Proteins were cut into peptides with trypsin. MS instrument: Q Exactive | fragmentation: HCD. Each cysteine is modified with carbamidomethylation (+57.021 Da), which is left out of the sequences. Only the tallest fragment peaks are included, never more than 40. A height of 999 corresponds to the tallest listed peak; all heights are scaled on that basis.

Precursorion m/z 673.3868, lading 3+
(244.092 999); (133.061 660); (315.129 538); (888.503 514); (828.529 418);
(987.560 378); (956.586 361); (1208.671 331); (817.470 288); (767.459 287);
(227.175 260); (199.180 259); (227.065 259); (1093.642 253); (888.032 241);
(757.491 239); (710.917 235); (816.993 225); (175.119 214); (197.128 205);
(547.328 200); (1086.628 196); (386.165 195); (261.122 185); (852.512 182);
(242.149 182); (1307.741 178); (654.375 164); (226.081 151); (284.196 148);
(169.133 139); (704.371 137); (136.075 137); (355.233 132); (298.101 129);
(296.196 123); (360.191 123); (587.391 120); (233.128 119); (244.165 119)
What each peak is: 175.119 = y1 +R; 587.391 = y5; 757.491 = y7 +GL; 828.529 = y8 +A; 956.586 = y9 +Q; 1093.642 = y10 +H; 547.328 = y10^2+; 1208.671 = y11 +D; 1307.741 = y12 +V; 654.375 = y12^2+; 710.917 = y13^2+ +L; 767.459 = y14^2+ +L; 816.993 = y15^2+ +V; 852.512 = y16^2+ +A; 888.032 = y17^2+ +A; 244.092 = b2 +DQ; 315.129 = b3 +A; 386.165 = b4 +A; 226.081 = b2-H2O; 227.065 = b2-NH3; 298.101 = b3-NH3; 199.180 = LL-CO internal; 227.175 = LL internal; 242.149 = AAV internal; 284.196 = AVL internal; 355.233 = AAVL internal
Candidate: DQAAVLLVDHQAGLLSLVR - confident, 99%
PTMs: none | Chemical formula: C89H152N26O27 | Precursor error: +3.2 ppm | Intensity explained: 67% | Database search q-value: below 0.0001 | Observed mass: 2017.139 Da